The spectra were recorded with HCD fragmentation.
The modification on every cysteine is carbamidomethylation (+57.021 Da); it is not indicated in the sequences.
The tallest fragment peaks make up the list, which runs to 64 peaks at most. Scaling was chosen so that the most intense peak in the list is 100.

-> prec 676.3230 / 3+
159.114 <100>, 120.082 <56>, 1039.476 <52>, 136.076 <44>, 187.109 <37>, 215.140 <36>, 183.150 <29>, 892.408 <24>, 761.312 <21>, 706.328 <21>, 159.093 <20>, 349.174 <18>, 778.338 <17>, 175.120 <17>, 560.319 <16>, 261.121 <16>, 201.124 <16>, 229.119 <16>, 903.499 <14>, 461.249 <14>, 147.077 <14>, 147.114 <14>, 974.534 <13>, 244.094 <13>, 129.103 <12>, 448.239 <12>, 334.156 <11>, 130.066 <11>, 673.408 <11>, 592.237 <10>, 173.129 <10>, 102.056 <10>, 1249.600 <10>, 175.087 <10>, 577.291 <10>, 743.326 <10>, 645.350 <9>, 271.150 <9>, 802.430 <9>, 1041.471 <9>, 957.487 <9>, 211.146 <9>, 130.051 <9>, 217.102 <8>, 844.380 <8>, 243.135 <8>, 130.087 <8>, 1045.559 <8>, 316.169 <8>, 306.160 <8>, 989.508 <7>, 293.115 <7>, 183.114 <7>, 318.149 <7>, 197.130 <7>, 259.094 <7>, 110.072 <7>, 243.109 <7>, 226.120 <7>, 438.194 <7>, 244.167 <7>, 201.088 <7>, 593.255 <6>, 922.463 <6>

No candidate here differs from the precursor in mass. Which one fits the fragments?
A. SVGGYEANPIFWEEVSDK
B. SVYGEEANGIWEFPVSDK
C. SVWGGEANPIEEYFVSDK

Option: A; peptide: SVGGYEANPIFWEEVSDK.

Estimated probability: 99%
Annotated peaks: y1 (147.114); y3 (349.174); y3^2 (175.087); y4 (448.239); y5 (577.291); y6 (706.328); y7 (892.408); y8 (1039.476); y10 (1249.600); b2 (187.109); b6 (593.255); b8 (778.338); y1-H2O (129.103); y1-NH3 (130.087); y7-NH3^2 (438.194); b3-H2O (226.120); b8-NH3 (761.312); a2 (159.114); internal PI-CO (183.150); internal EA (201.088); internal EV-CO (201.124); internal PI (211.146); internal EV (229.119); internal EE (259.094); internal YE (293.115); internal FW-CO (306.160); internal FW (334.156); Imm-E (102.056); Imm-F (120.082); Imm-Y (136.076); Imm-W (159.093)